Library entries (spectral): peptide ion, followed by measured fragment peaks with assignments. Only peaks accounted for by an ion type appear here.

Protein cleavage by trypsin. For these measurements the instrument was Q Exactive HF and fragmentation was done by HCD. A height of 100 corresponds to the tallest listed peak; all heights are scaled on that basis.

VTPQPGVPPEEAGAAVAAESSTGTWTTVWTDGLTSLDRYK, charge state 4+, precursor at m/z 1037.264
129.10=5.0% = y1-H2O
136.08=8.3% = imm Y
155.08=4.1% = PG internal
159.09=7.7% = imm W
171.11=4.7% = AV internal
226.12=53.4% = PQ internal
242.15=4.1% = AAV internal
254.15=8.3% = PGV internal
324.15=4.7% = PPE internal
426.23=13.2% = b4
453.20=16.5% = PPEE internal
466.28=12.3% = y3
479.26=46.3% = PQPGV internal
524.23=9.4% = PPEEA internal
580.31=4.9% = b6
581.25=20.3% = PPEEAG internal
581.30=3.9% = y4
661.37=15.8% = b7-H2O
679.38=100.0% = b7
727.87=4.0% = y12^2+
781.42=4.0% = y6
882.47=8.4% = y7
971.48=4.5% = y16^2+
971.99=7.6% = y16^2+ iso1
1050.52=20.1% = y18^2+
1052.57=33.8% = y9
1101.04=13.8% = y19^2+
1131.56=4.6% = b11
1144.55=14.8% = y20^2+
1156.56=19.4% = y33^3+
1167.60=12.2% = y10
1179.07=4.3% = y21-H2O^2+
1188.08=20.1% = y21^2+
1243.59=4.3% = y22-H2O^2+
1252.59=6.3% = y22^2+
1253.10=12.9% = y22^2+ iso1
1268.65=12.7% = y11
1269.65=12.7% = y11 iso1
1288.11=22.2% = y23^2+
1314.63=4.0% = y24-H2O^2+
1323.63=19.8% = y24^2+
1373.17=6.2% = y25^2+
1454.72=29.9% = y12
1553.80=6.8% = y13
1554.79=6.1% = b17-NH3
P(correct): 99%